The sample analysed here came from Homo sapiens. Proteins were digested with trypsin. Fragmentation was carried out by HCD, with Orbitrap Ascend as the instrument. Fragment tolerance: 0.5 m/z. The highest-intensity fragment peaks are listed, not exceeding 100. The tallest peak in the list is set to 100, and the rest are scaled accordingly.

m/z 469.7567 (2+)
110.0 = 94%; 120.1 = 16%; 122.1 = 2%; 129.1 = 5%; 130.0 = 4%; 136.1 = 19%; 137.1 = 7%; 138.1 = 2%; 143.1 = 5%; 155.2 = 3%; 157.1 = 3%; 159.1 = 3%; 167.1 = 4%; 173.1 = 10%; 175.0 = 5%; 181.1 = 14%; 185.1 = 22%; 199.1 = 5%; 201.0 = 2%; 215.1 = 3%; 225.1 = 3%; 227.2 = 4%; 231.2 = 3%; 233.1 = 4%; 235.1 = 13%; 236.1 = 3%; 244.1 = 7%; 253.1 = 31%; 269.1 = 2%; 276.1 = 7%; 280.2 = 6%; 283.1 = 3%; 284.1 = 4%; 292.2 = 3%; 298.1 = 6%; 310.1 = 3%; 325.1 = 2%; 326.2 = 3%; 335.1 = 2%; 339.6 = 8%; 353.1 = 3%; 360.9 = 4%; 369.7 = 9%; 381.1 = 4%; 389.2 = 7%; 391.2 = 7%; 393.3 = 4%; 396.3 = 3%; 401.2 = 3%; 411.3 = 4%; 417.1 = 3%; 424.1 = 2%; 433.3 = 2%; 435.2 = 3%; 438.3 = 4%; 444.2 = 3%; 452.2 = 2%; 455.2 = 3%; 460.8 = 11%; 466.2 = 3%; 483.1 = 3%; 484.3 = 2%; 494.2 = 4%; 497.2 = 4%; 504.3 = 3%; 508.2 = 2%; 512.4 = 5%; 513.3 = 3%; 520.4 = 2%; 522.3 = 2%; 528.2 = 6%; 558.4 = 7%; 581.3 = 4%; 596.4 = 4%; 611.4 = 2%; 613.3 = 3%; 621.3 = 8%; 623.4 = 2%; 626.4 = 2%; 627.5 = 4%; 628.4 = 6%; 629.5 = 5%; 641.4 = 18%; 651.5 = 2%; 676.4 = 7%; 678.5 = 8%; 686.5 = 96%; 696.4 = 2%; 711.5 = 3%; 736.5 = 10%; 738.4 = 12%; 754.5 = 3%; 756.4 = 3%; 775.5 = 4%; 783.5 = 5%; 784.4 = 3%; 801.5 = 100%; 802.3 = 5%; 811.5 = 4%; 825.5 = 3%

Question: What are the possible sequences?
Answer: HDGAFLIR(+10)
Conf.: 99%

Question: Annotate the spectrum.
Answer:
120.1 immonium F
167.1 y1-H2O
185.1 y1
235.1 b2-H2O
253.1 b2
292.2 b3-H2O
310.1 b3
381.1 b4
411.3 y3
460.8 parent-H2O²⁺
528.2 b5
641.4 b6
686.5 y6
736.5 b7-H2O
754.5 b7
801.5 y7
802.3 y7 iso1

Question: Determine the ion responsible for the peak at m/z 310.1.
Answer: The peak at m/z 310.1 is the ion b3, which here means the first 3 residues (HDG), charge 1+.

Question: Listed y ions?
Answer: y1, y3, y6 and y7.

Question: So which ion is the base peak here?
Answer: The peak at m/z 801.5 belongs to y7, i.e. the last 7 residues (DGAFLIR), charge 1+.